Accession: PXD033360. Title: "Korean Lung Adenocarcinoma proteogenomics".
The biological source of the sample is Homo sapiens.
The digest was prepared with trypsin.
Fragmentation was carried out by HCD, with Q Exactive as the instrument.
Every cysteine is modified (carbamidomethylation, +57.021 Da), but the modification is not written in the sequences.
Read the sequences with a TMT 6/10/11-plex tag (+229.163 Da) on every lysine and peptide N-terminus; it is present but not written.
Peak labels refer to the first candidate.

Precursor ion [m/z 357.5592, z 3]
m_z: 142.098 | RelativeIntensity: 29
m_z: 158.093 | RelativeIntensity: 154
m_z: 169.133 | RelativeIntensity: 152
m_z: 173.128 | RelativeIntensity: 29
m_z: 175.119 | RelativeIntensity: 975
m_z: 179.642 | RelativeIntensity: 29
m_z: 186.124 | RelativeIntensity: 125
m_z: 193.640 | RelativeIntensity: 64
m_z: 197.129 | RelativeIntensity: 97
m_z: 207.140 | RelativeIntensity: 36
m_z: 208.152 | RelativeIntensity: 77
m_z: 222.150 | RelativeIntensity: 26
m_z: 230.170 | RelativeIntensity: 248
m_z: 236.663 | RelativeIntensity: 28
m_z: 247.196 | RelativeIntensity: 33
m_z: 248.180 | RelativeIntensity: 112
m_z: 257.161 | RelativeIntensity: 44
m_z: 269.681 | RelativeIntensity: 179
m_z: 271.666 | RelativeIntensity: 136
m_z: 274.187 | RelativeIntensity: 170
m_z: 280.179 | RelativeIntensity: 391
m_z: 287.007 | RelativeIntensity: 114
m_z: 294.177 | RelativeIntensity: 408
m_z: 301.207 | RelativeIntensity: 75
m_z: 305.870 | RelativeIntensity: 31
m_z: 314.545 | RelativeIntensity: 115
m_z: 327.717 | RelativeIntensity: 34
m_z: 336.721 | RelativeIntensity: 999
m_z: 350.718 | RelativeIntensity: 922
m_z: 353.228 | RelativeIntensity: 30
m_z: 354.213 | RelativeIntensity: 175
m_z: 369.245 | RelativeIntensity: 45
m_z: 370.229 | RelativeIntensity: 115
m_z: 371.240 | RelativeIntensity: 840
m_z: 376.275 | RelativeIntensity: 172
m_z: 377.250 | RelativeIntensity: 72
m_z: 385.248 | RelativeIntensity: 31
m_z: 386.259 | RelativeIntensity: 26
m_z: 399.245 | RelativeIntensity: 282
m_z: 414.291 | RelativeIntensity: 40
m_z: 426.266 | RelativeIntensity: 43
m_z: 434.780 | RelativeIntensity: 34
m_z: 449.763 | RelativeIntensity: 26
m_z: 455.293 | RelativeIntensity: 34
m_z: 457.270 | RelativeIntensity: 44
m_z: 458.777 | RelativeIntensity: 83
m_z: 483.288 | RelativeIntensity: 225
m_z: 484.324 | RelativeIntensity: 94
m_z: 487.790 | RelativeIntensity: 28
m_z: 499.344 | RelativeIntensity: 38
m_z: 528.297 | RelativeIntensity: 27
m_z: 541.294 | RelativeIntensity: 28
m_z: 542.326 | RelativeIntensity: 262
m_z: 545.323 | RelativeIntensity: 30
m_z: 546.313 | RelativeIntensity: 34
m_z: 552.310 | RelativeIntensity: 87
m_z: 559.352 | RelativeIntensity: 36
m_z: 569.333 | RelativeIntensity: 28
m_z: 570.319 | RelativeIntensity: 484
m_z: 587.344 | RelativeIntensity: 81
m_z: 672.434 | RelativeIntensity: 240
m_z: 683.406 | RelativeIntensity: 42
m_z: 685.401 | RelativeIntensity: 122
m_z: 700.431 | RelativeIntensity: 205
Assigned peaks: 175.119 y1 | 274.187 y2 | 371.240 y3 | 186.124 y3^2+ | 484.324 y4 | 685.401 y7 | 193.640 b1^2+ | 222.150 b2^2+ | 587.344 b4 | 294.177 b4^2+ | 700.431 b5 | 350.718 b5^2+ | 399.245 b6^2+ | 158.093 y1-NH3 | 257.161 y2-NH3 | 353.228 y3-H2O | 354.213 y3-NH3 | 426.266 b2-NH3 | 483.288 b3-NH3 | 569.333 b4-H2O | 570.319 b4-NH3 | 683.406 b5-NH3 | 559.352 a4 | 672.434 a5 | 169.133 internal PV-CO | 197.129 internal PV | 230.170 intact tag
Likeliest peptide: RGGSLPVR
Confidence: firm
Also possible: n/a
PTMs: only the fixed ones
Monoisotopic mass: 1069.6559 Da
Source protein: Basement membrane-specific heparan sulfate proteoglycan core protein (HSPG2, P98160)
Position in protein: 2377-2384
Order not shown by the fragments: G3-S4